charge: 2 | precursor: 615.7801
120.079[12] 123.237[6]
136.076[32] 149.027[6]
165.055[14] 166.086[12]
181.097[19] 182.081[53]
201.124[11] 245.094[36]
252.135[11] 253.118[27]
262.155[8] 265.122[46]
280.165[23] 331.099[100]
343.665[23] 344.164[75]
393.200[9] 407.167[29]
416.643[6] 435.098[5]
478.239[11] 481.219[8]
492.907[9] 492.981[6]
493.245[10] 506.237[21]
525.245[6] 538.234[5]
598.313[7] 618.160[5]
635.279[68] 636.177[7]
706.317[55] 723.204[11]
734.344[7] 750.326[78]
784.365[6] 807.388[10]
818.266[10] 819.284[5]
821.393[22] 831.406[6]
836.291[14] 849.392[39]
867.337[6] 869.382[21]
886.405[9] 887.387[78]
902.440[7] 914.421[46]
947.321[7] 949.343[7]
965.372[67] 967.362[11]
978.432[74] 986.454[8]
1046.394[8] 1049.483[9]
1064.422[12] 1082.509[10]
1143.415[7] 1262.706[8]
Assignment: M[+15.9949]PVPGHDVEAY
Confidence in the match: 99%
Modified residues: oxidation on M1
Chemical formula: C54H79N13O18S
Precursor error: +5.7 ppm
Share of listed intensity explained: 52%
Backbone bonds with an ion: 6 of 10
Source protein: Proton-transporting V-type ATPase complex assembly regulator TMEM9 (TMEM9, Q9P0T7)
Species: Homo sapiens
Order not fixed by the main ion series: M1-P2, P4-D7
Assignments: 182.08: y1; 253.12: y2; 887.39: y8; 986.45: y9; 245.09: b2; 344.16: b3; 750.33: b7; 849.39: b8; 978.43: b9; 1049.48: b10; 525.25: b10^2; 869.38: y8-H2O; 181.10: b2-CH4SO; 280.17: b3-CH4SO; 821.39: a8; 407.17: internal-PGHD; 506.24: internal-PGHDV; 635.28: internal-PGHDVE; 136.08: immonium Y

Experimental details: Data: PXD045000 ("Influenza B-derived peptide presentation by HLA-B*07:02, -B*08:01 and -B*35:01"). Sample origin: Homo sapiens. Experimental condition: strain: C1R.B*35:01; material: B-lymphoblastoid cells; genotype: transfected with HLA-B*35:01; treatment: uninfected; extract: HLA class I peptides immunopurified with W6/32 antibody; fraction: pool 4. Proteolytic digestion was not part of the sample preparation. Instrument | Q Exactive.